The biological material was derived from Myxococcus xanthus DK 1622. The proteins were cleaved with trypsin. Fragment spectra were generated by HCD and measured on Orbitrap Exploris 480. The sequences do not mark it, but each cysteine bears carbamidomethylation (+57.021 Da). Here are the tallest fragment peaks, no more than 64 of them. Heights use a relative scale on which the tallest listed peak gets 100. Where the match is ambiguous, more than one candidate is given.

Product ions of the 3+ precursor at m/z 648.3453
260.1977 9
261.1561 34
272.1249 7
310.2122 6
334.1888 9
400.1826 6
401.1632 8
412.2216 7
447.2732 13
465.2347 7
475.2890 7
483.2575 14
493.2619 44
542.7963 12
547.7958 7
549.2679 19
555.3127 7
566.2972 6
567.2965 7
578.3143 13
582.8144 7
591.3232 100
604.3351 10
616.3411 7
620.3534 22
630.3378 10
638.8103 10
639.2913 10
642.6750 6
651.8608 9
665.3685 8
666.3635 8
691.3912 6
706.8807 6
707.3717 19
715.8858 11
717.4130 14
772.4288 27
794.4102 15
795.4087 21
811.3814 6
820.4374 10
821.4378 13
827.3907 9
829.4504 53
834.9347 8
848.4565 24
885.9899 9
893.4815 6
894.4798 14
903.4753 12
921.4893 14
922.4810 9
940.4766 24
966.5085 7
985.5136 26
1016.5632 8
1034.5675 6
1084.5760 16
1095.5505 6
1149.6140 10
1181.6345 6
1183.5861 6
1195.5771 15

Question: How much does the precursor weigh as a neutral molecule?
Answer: By the relation M = (m/z − 1.00728) × 3, M is 1942.014 Da.

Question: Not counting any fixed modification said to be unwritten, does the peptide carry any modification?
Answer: Negative.

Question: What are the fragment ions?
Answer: y2 = 260.1977, y8 = 966.5085, y10++ = 616.3411, y11++ = 651.8608, y12++ = 715.8858, y13++ = 772.4288, y14++ = 829.4504, y15++ = 885.9899, b4 = 400.1826, y12-H2O++ = 706.8807, y12-NH3++ = 707.3717, y14-H2O++ = 820.4374, parent-NH3+++ = 642.6750

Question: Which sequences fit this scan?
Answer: GDINIQAHKDVEYSIIK
Match probability: 0.99
Likely co-fragmented peptide: IPVHMIETINK/2 at m/z 647.86, with y2 = 261.1561, b3 = 310.2122, b4 = 447.2732, y4 = 475.2890, b5 = 578.3143, y5 = 604.3351, y6 = 717.4130, y7 = 848.4565, b8 = 921.4893, y8 = 985.5136, b9 = 1034.5675, y10 = 1181.6345